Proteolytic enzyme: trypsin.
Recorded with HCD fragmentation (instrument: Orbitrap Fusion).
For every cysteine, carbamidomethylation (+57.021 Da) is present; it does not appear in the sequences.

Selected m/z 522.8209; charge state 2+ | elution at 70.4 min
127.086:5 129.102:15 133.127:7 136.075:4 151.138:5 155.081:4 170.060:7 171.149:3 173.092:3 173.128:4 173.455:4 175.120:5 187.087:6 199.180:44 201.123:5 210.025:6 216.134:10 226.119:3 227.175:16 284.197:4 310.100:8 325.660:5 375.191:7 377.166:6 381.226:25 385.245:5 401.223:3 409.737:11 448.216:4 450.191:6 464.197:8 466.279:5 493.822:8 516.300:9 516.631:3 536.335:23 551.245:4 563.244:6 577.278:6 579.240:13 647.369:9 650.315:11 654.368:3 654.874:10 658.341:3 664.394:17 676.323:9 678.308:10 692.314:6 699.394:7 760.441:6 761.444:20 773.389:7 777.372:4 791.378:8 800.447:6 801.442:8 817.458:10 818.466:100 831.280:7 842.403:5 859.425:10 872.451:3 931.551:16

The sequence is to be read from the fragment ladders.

In neutral form, the 2+ precursor at m/z 522.8209 has a mass of 1043.627 Da.

y series read C-terminus first; origin at water plus a proton (19.018):
y1 151.138: +132.120 = K(+4.03)
y? 536.335: +385.197 = an unresolved gap
y? 664.394: +128.059 = Q
y? 761.444: +97.050 = P
y? 818.466: +57.022 = G
y? 931.551: +113.085 = L/I
Difference between MH+ and the last y ion: 113.08 = L/I

Take a proton (1.007) as the start and read the b series from the N-terminus:
b2 227.175: +226.168 = a mass that would fit L/I + L/I
b3 284.197: +57.022 = G

Combined: LLGPQ(385.197 Da)K(+4). These steps give only the mass of each gap. L = Leu or Ile.

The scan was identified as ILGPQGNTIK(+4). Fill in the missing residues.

385.197 = GNTI (calculated 385.196)
The whole peptide comes to 1043.628 Da, against 1043.627 measured.

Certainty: 99%
What each peak is:
151.138	y(1)
536.335	y(5)
664.394	y(6)
761.444	y(7)
381.226	y(7)^2+
818.466	y(8)
409.737	y(8)^2+
931.551	y(9)
466.279	y(9)^2+
227.175	b(2)
284.197	b(3)
133.127	y(1)-H2O
647.369	y(6)-NH3
801.442	y(8)-NH3
401.223	y(8)-NH3^2+
199.180	a(2)
127.086	internal-GP-CO
155.081	internal-GP
226.119	internal-PQ